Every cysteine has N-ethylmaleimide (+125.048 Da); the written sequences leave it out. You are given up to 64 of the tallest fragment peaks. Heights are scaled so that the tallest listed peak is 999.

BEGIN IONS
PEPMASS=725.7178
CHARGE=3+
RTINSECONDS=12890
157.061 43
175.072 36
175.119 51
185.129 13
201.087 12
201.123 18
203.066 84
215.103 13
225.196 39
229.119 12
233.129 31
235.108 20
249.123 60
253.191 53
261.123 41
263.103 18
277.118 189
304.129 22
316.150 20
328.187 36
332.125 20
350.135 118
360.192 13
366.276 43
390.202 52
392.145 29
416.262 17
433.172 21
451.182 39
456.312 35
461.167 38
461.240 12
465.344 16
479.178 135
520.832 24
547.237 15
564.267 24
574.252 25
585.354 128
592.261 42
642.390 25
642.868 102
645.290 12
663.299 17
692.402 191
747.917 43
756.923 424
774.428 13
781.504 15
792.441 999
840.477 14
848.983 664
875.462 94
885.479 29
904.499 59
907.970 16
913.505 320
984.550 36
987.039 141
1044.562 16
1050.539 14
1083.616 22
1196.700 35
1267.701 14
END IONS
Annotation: 175.119 y1+ | 416.262 y3+ | 456.312 y7++ | 520.832 y8++ | 585.354 y9++ | 642.868 y10++ | 692.402 y11++ | 756.923 y12++ | 792.441 y13++ | 848.983 y14++ | 913.505 y15++ | 987.039 y16++ | 1044.562 y17++ | 203.066 b2+ | 350.135 b3+ | 479.178 b4+ | 592.261 b5+ | 663.299 b6+ | 781.504 y6-NH3+ | 1267.701 y10-NH3+ | 747.917 y12-H2O++ | 840.477 y14-NH3++ | 904.499 y15-H2O++ | 332.125 b3-H2O+ | 461.167 b4-H2O+ | 574.252 b5-H2O+ | 645.290 b6-H2O+ | 175.072 a2+ | 451.182 a4+ | 564.267 a5+ | 185.129 int. LA | 201.087 int. AE | 201.123 int. EV-CO | 215.103 int. VD | 229.119 int. EV | 235.108 int. DF-CO | 249.123 int. FE-CO | 263.103 int. DF | 277.118 int. FE | 390.202 int. FEL | 392.145 int. DFE | 461.240 int. FELA
Proposed peptides:
1. SDFELAEVDEEIRLILQR (prob. 99%)
Mods: none | Error: +4.4 ppm | Matched intensity: 86% | Bonds covered: 13 of 17 | From protein: RNA-binding protein 4F (Rnp4F, Q9W4D2) | Location: 447-464 | Organism: Drosophila melanogaster | Neutral mass: 2174.132 Da | Residues the ladder does not order: I12-I15, L16-Q17

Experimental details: The sample derives from Drosophila melanogaster. Sample conditions: strain: S2R+; material: cells; genotype: control knockdown (lacZ dsRNA). Digestion was done with trypsin. Instrument used: Q Exactive Plus. Fragmentation used: HCD.